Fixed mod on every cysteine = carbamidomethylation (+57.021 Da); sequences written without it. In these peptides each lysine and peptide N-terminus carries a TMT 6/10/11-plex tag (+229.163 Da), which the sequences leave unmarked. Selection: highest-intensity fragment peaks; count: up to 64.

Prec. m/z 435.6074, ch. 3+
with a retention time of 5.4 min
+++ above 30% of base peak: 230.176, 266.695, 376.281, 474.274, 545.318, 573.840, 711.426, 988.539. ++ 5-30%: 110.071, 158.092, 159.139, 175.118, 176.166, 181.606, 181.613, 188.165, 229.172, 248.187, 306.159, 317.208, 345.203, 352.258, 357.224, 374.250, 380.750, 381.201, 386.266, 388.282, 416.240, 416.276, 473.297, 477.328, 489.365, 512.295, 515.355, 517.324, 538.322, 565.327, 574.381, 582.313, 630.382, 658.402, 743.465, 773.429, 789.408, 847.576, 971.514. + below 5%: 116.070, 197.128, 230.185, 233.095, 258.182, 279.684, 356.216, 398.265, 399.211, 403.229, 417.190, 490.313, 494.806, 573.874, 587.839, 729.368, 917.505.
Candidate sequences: {"SVEIDRK": "confident"}
Theoretical neutral mass: 1303.7865 Da | Intensity explained: 29% | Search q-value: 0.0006 | Protein's organism: Escherichia coli | Observed mass: 1303.800 Da | Cleavage: one end was not made by the enzyme
Peak identities: y2-NH3^2 (258.182) | y2^2 (266.695) | b1 (317.208) | y1 (376.281) | y4^2 (380.750) | a2 (388.282) | b2-H2O (398.265) | b2 (416.276) | y6^2 (494.806) | y2-NH3 (515.355) | a3 (517.324) | b3 (545.318) | y3-NH3 (630.382) | b4 (658.402) | y4-NH3 (743.465) | b5 (773.429)

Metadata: Species sampled: Escherichia coli. Sample details: strain: DH5-alpha; material: cell lysate digest; medium: LB broth. The peptides come from proteins digested with trypsin. Instrument and fragmentation method: Orbitrap Fusion, HCD.